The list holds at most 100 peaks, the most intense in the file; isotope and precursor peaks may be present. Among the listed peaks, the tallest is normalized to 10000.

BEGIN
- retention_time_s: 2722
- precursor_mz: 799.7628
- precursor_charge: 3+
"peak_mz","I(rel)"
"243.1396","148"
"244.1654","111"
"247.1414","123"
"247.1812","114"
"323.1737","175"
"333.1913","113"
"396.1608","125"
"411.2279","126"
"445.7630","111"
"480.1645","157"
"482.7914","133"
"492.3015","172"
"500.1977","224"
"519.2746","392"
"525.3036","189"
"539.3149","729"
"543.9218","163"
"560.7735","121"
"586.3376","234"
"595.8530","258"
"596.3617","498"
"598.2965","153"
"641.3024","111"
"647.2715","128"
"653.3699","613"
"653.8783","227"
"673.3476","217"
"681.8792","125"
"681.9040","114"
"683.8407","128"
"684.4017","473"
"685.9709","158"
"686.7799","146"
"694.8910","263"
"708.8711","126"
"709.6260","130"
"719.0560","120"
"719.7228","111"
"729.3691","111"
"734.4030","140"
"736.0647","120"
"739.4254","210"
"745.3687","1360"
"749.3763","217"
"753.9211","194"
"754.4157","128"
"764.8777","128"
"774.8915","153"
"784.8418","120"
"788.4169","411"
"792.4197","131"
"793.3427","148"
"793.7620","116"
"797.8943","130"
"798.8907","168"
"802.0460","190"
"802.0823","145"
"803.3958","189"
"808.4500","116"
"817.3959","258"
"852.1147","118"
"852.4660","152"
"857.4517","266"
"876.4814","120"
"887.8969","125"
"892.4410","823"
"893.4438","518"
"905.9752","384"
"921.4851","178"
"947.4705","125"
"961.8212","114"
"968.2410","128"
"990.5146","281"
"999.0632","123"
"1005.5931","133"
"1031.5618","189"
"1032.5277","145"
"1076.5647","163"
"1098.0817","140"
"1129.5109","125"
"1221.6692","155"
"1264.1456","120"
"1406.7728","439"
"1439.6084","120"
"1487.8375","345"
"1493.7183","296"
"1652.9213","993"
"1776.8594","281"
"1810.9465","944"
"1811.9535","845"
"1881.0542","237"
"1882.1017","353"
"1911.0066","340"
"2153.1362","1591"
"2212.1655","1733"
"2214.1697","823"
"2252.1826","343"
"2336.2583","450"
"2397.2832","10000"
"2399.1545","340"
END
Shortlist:
1) GKGPFVVIAAHLDTVFPEGTDVK (near certain)
Formula: C111H173N27O32; Error: -3.1 ppm; Share of listed intensity explained: 54%; Bond coverage: 14 of 22; Protein: Aminoacyl-histidine dipeptidase (CCNA_03127, A0A0H3CE08); Taxon: Caulobacter vibrioides; Neutral mass: 2396.267 Da
Peak labels: 2397.2832 parent | 2212.1655 y21 | 745.3687 y7 | 1652.9213 b16 | 892.4410 y8 | 539.3149 b11^2 | 653.3699 b13^2 | 893.4438 y8 isotope | 1406.7728 b14 | 519.2746 y5 | 1487.8375 b15-18 | 1911.0066 y18 | 694.8910 b14-18^2 | 595.8530 b12^2 | 586.3376 b6 | 500.1977 internal PEGTD | 323.1737 b4-17 | 1076.5647 b21^2 | 1098.0817 y21-17^2 | 764.8777 y14^2 | 719.0560 y20^3 | 793.7620 parent-18^3 | 729.3691 y13^2

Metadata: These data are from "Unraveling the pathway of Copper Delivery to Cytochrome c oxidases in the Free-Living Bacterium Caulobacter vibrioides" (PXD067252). Taxon: Caulobacter vibrioides NA1000. Protein digestion was performed with trypsin. Analysis was carried out on timsTOF Pro.